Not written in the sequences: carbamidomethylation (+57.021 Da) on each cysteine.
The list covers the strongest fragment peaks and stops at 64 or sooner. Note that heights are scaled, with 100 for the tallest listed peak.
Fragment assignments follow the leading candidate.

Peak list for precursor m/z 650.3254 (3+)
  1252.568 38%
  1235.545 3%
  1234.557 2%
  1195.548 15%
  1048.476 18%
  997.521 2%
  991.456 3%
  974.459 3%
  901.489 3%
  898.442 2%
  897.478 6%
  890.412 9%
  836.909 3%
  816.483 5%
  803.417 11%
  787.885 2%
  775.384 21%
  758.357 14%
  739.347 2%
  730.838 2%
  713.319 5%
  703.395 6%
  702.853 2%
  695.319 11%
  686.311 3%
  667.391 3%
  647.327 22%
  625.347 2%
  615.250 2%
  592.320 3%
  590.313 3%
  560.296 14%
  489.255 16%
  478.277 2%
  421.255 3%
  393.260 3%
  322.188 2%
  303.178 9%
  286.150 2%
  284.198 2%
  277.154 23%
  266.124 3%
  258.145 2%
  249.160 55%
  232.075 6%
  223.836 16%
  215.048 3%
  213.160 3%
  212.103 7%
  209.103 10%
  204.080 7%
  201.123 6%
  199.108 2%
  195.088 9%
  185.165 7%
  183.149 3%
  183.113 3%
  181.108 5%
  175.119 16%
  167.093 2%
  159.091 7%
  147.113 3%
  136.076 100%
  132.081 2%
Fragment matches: 136.076 -> imm(Y); 159.091 -> imm(W); 167.093 -> int HG-CO; 175.119 -> y1+; 181.108 -> int AH-CO; 185.165 -> int LV-CO; 195.088 -> int HG; 209.103 -> int AH; 213.160 -> int LV; 249.160 -> a2+; 266.124 -> int AHG; 277.154 -> b2+; 284.198 -> int VLA; 286.150 -> y2-NH3+; 303.178 -> y2+; 322.188 -> int LAH; 421.255 -> int VLAH; 489.255 -> y3+; 560.296 -> y4+; 647.327 -> y5+; 686.311 -> y12-H2O++; 695.319 -> y12++; 730.838 -> y13++; 758.357 -> y6-NH3+; 775.384 -> y6+; 836.909 -> y15++; 890.412 -> y7+; 901.489 -> b8+; 991.456 -> y8+; 1048.476 -> y9+; 1195.548 -> y10+; 1234.557 -> y11-H2O+; 1235.545 -> y11-NH3+; 1252.568 -> y11+
Candidates, best first:
  YLVLAHGFGTDQSAWQR (99%)
Precursor error: -2.4 ppm
Bond coverage: 14 of 16
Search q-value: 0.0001
From protein: Sigma factor sigB regulation protein rsbQ (KK1_029635, A0A151S1E4)
Location: 20-36
Protein's organism: Cajanus cajan
Observed mass: 1947.954 Da

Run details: The sample was taken from Cajanus cajan. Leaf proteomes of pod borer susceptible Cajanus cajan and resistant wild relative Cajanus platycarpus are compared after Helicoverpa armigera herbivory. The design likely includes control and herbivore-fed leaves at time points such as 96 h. The sample: material: leaf. The protease here was trypsin. The mass spectrometer was Q Exactive HF.